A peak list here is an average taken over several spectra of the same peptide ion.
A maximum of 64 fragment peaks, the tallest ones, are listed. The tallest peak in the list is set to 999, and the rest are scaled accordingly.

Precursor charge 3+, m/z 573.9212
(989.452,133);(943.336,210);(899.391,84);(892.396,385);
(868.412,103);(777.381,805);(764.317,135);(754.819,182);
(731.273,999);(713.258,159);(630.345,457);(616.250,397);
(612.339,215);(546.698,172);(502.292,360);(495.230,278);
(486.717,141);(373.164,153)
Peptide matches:
  DKEAGDDPDM(+15.99)QDVLR (very strong, 99%)
Modifications: oxidation on M10 | Monoisotopic mass: 1718.7417 Da | Share of listed intensity explained: 90% | Bonds covered: 7 of 14 | Residues whose order the peaks leave open: D1-E3, A4-D6, D12-R15
Ions assigned: b7 731.273 | y6 777.381 | y5 630.345 | b6 616.250 | y7 892.396 | y4 502.292 | y8²⁺ 495.230 | y5-H2O 612.339 | b9 943.336 | b7-H2O 713.258 | b3 373.164 | y8-NH3²⁺ 486.717 | b14-H2O²⁺ 764.317 | y8 989.452

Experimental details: The sample was taken from Zea mays. Ion dissociation was performed by CID.